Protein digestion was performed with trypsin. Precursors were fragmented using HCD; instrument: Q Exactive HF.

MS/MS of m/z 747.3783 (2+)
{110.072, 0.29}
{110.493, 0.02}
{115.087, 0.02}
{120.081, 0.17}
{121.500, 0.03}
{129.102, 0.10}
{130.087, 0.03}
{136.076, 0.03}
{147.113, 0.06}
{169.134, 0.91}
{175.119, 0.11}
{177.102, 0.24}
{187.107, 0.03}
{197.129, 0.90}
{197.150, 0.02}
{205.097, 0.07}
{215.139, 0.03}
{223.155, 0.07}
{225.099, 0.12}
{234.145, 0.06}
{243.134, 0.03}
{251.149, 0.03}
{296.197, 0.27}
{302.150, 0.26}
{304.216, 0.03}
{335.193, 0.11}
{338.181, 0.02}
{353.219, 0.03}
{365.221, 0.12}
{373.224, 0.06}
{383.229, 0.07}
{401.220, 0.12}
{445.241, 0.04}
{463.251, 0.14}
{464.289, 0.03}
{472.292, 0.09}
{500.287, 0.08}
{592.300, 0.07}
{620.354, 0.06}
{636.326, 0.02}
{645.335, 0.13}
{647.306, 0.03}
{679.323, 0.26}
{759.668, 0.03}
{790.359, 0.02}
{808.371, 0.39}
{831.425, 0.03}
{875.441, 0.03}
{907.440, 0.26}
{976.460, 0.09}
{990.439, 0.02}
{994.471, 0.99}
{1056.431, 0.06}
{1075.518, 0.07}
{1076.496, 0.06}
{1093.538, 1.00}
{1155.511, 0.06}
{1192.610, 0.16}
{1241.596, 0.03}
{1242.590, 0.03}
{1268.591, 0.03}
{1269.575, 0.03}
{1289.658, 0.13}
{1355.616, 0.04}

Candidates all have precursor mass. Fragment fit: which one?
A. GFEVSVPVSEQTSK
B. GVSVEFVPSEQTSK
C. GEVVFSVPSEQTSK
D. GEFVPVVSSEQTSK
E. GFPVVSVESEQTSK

Option: E; peptide: GFPVVSVESEQTSK. Matching the b and y ions to the spectrum gives 10 for A, 7 for B, 7 for C, 6 for D and 17 for E.

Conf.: high, 99%
What each peak is:
- y1, 147.113
- y2, 234.145
- y3, 335.193
- y4, 463.251
- y5, 592.300
- y6, 679.323
- y7, 808.371
- y8, 907.440
- y9, 994.471
- y10, 1093.538
- y11, 1192.610
- y12, 1289.658
- y12++, 645.335
- b2, 205.097
- b3, 302.150
- b4, 401.220
- b5, 500.287
- y1-H2O, 129.102
- y1-NH3, 130.087
- y4-H2O, 445.241
- y7-H2O, 790.359
- y9-H2O, 976.460
- y10-H2O, 1075.518
- y12-H2O++, 636.326
- b12-H2O, 1242.590
- a2, 177.102
- a4, 373.224
- a5, 472.292
- internal PV-CO, 169.134
- internal VS, 187.107
- internal PV, 197.129
- internal PVV, 296.197
- internal PVVS, 383.229
- Imm-F, 120.081